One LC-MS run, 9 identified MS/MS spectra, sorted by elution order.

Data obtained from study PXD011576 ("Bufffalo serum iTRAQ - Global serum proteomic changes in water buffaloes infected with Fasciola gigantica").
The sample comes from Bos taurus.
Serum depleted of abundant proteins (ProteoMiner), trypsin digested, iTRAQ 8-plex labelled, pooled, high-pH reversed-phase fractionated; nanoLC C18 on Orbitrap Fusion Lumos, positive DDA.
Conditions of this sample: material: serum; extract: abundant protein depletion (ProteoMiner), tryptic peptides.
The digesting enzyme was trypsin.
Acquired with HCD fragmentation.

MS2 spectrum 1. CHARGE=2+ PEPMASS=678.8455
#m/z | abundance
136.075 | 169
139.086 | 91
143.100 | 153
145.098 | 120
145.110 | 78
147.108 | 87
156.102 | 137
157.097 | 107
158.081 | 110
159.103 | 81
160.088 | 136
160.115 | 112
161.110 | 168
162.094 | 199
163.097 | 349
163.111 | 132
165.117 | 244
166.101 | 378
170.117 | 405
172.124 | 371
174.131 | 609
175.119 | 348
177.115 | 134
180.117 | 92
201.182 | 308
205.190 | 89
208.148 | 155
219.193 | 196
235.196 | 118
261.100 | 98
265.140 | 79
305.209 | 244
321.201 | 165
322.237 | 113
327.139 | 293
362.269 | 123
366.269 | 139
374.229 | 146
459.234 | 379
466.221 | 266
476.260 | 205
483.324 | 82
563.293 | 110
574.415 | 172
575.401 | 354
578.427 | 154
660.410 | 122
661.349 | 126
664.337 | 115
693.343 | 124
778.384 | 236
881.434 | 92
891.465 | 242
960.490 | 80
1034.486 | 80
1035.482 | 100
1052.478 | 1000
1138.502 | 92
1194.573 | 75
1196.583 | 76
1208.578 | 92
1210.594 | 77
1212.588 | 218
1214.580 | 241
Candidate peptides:
* [+304.2054]-C[+58.0055]INTSPGFR: 90%
Protein's organism: Bos taurus
Peak annotations:
459.23,y4-NH3
175.12,y1
466.22,b1
305.21,intact tag
891.47,y8
778.38,y7
476.26,y4
693.34,b3
664.34,y6
563.29,y5
881.43,b5
960.49,b6-H2O

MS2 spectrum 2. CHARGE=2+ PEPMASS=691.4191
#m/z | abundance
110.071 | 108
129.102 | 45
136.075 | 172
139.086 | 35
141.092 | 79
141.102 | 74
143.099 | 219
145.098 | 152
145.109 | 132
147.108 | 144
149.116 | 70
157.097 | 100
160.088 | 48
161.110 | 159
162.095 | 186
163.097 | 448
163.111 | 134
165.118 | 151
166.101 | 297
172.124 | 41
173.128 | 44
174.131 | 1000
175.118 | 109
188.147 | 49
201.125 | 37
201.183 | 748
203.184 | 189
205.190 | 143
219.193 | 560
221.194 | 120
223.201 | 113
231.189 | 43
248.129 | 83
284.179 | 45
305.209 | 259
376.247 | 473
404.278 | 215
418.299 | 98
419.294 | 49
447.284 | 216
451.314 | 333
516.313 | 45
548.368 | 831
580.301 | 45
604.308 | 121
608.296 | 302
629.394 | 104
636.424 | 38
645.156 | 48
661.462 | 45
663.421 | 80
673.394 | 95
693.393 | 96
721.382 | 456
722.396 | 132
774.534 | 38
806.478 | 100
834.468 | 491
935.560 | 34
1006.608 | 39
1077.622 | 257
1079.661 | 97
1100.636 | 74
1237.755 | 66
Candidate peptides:
* [+304.2054]-AAC[+58.0055]LLPK[+304.2054]: 90%
Protein's organism: Homo sapiens
Peak annotations:
548.37,y2
834.47,b5
376.25,b1
721.38,b4
451.31,y1
608.30,b3
305.21,intact tag
447.28,b2
419.29,a2
661.46,y3
580.30,a3
774.53,y4
935.56,y5

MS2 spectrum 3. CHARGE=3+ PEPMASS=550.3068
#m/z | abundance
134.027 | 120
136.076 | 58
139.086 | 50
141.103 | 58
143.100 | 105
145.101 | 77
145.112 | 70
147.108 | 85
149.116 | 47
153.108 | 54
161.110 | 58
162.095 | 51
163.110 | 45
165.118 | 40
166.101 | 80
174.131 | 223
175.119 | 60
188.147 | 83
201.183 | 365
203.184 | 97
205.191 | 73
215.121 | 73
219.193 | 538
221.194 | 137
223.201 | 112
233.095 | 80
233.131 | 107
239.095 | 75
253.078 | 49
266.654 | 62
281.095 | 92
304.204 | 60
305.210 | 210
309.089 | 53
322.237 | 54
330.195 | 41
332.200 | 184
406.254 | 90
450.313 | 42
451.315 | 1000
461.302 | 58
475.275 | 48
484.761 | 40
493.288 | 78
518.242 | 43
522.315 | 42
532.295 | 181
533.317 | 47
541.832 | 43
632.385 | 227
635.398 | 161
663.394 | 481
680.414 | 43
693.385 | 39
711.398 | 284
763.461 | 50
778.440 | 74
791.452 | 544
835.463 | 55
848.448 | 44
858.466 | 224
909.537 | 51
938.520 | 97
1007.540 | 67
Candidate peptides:
* [+304.2054]-TSGIQFC[+58.0055]VK[+304.2054]: 90%
Protein's organism: Bos taurus
Peak annotations:
451.32,y1
791.45,b5
663.39,b4
711.40,y3
858.47,y4
305.21,intact tag
532.30,b3-H2O
635.40,a4
938.52,b6
406.25,b1
493.29,b2
763.46,a5
475.28,b2-H2O
522.32,a3
693.39,y3-H2O

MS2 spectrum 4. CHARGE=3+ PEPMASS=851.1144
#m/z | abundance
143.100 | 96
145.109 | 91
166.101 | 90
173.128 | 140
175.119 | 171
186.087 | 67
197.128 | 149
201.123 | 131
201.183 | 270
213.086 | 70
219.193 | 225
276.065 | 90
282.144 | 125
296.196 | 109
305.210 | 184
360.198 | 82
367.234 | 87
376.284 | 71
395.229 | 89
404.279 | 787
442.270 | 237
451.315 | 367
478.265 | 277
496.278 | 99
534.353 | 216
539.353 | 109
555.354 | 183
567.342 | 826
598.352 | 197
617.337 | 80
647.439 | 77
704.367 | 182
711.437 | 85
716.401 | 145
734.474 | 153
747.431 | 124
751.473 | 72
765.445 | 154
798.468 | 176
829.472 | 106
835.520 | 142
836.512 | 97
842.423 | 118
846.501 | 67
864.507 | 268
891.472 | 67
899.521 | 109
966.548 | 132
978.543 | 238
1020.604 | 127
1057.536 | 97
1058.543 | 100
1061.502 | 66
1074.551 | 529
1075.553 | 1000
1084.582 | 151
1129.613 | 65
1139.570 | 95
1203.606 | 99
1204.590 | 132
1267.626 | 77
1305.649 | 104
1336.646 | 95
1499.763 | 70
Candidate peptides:
* [+304.2054]-VYPTVNC[+58.0055]QSLGQTSLM[+15.9949]K[+304.2054]: 90%
Protein's organism: Bos taurus
Peak annotations:
567.34,b2
404.28,b1
451.32,y1
864.51,b5
978.54,b6
534.35,y2-CH4SO
598.35,y2
305.21,intact tag
798.47,y4
765.45,b4
734.47,y4-CH4SO
1084.58,y7
835.52,y5-CH4SO
173.13,TV-CO internal
201.12,TV internal
747.43,b4-H2O
899.52,y5
539.35,a2
836.51,a5
1139.57,b7
1336.65,b9-H2O
276.07,NC[+58.0055] internal
711.44,y3
647.44,y3-CH4SO
1267.63,b8
376.28,a1
846.50,b5-H2O
186.09,GQ internal

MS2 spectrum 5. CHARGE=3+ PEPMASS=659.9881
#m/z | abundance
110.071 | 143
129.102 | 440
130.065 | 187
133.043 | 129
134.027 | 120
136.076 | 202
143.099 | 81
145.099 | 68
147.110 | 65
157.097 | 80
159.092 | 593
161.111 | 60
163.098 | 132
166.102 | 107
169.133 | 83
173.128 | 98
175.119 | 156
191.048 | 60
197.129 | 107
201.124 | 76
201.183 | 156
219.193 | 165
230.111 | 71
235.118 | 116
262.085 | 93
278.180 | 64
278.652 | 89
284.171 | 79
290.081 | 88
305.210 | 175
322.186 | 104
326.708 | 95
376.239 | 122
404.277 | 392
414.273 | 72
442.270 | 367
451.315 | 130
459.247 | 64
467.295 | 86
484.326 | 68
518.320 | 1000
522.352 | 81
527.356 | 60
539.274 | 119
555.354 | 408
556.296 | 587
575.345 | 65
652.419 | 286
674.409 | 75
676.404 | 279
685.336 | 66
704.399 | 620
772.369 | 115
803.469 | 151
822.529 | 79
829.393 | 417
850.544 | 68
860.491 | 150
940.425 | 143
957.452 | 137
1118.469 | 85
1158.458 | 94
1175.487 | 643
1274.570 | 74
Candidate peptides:
* [+304.2054]-VNWVGC[+58.0055]QGSEPHFR: 90%
Protein's organism: Bos taurus
Peak annotations:
518.32,b2
1175.49,y10
704.40,b3
159.09,imm W
556.30,y4
129.10,VG-CO internal
829.39,y7
404.28,b1
676.40,a3
305.21,intact tag
175.12,y1
803.47,b4
860.49,b5
110.07,imm H
940.43,y8-NH3
957.45,y8
539.27,y4-NH3
235.12,PH internal
772.37,y6
322.19,y2
1158.46,y10-NH3
262.09,C[+58.0055]Q-CO internal
278.65,y4++
290.08,C[+58.0055]Q internal
1118.47,y9
157.10,VG internal
1274.57,y11
685.34,y5
459.25,y3

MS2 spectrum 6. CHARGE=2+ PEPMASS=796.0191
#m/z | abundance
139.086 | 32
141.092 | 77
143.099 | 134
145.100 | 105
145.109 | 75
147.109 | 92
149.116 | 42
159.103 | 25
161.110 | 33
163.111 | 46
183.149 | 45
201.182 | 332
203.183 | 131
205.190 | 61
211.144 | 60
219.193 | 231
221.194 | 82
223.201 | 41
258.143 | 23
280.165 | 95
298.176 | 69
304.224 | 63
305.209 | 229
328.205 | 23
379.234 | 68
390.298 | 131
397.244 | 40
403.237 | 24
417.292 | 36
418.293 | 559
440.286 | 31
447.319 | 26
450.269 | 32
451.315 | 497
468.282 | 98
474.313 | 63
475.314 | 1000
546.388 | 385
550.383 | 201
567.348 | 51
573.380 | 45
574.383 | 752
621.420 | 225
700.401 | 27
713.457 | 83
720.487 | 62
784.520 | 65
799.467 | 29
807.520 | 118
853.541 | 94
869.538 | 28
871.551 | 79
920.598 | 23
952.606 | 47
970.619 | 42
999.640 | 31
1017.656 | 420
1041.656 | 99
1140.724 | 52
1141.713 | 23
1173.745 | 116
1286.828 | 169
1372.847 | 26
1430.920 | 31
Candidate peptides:
* (itraq8)-IGVPLSVAVK(itraq8): 99%
Modified residues: an iTRAQ 8-plex tag on the N-terminus and an iTRAQ 8-plex tag on K10 | Intensity explained: 71% | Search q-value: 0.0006
Peak annotations:
475.31,b2
574.38,b3
418.29,b1
451.32,y1
1017.66,y7
546.39,a3
305.21,intact tag
621.42,y3
550.38,y2
390.30,a1
807.52,y5
1173.75,y9
1041.66,b8
468.28,PLSVA internal
280.17,PLS-H2O internal
853.54,b6-H2O
871.55,b6
298.18,PLS internal
784.52,b5
720.49,y4
211.14,PL internal
1140.72,b9
567.35,PLSVAV internal
952.61,b7-H2O
183.15,PL-CO internal
970.62,b7
397.24,VPLS internal
999.64,y7-H2O
447.32,a2
920.60,y6
258.14,SVA internal

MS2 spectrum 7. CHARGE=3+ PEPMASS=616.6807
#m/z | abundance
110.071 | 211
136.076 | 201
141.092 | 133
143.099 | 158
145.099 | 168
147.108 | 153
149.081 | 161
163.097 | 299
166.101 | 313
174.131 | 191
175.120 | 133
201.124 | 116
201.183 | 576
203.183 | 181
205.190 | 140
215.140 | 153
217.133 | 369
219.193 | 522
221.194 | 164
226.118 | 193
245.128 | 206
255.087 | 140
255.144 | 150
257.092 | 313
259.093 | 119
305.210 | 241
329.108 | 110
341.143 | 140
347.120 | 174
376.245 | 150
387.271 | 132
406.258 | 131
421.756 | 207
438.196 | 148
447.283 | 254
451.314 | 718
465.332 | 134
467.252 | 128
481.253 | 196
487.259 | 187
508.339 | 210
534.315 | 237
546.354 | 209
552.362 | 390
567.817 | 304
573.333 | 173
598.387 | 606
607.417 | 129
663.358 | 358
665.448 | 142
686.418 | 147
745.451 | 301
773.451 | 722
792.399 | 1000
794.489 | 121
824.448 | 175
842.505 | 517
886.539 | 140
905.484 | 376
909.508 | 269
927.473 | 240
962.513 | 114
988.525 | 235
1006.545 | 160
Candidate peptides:
* (itraq8)-TQEELTPFFK(itraq8): 99%
Modified residues: an iTRAQ 8-plex tag on the N-terminus and an iTRAQ 8-plex tag on K10 | Intensity explained: 31% | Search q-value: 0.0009 | Protein's organism: Bos taurus
Peak annotations:
792.40,b4
451.31,y1
598.39,y2
842.51,y4
905.48,b5
663.36,b3
745.45,y3
305.21,intact tag
534.32,b2
988.53,b6-H2O
421.76,y4++
406.26,b1

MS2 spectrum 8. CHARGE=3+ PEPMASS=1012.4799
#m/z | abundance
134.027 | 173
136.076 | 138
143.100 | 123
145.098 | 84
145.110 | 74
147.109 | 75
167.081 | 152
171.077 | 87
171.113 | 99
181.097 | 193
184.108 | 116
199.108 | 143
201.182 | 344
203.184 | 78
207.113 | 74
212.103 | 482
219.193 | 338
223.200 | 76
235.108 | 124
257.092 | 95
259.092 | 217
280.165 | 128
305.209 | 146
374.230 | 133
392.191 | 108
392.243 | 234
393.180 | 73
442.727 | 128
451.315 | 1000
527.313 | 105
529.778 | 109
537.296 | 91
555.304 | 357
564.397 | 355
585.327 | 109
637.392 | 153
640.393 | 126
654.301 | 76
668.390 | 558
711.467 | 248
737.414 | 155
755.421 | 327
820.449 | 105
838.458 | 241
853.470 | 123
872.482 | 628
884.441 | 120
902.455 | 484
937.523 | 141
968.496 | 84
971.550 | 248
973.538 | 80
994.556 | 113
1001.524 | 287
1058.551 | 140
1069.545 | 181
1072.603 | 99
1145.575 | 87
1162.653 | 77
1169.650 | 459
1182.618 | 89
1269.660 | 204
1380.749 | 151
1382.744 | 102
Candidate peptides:
* [+304.2054]-SYLSM[+15.9949]VGSC[+58.0055]C[+58.0055]TSPNPTVC[+58.0055]FLK[+304.2054]: 90%
Peak annotations:
451.32,y1
872.48,y4
668.39,b3
902.46,b5
212.10,PN internal
1169.65,y7
555.30,b2
564.40,y2
755.42,b4
1001.52,b6
711.47,y3
971.55,y5
838.46,b5-CH4SO
392.24,b1
181.10,PT-H2O internal
737.41,b4-H2O
1380.75,y9
305.21,intact tag
199.11,PT internal
937.52,b6-CH4SO
1058.55,b7
136.08,imm Y
640.39,a3
884.44,b5-H2O
184.11,PN-CO internal
585.33,y7++
527.31,a2
1072.60,y6
171.11,PT-CO internal
537.30,b2-H2O
1145.58,b8

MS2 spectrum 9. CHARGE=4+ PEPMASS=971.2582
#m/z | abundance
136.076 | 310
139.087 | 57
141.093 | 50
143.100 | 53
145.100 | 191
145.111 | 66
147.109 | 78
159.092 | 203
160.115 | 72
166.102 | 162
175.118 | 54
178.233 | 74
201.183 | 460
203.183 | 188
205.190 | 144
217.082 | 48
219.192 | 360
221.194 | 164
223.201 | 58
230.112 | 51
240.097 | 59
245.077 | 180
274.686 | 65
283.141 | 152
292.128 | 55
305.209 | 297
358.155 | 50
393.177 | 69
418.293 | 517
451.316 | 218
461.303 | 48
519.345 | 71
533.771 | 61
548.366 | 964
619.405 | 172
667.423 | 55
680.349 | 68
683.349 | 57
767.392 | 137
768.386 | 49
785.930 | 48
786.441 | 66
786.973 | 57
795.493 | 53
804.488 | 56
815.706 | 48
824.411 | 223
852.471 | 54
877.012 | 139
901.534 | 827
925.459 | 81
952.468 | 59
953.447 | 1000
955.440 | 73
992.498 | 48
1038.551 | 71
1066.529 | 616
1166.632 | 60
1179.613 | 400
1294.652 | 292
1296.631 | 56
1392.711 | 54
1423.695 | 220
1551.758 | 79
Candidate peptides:
* [+304.2054]-ITC[+58.0055]SGELLDEQYTQWYQQK[+304.2054]PGQAPK[+304.2054]: 90%
Protein's organism: Bos taurus
Peak annotations:
953.45,b6
548.37,y2
901.53,y6
1066.53,b7
418.29,b1
1179.61,b8
136.08,imm Y
305.21,intact tag
1294.65,b9
824.41,b5
1423.70,b10
451.32,y1
159.09,imm W
245.08,DE internal
619.41,y3
283.14,PGQ internal
877.01,y10++
767.39,b4
925.46,a6
1551.76,b11
519.35,b2
393.18,QYT internal
680.35,b3
274.69,y2++
786.97,y9-NH3++
804.49,y5
292.13,QY internal
667.42,y7++
795.49,y9++
230.11,TQ internal
217.08,DE-CO internal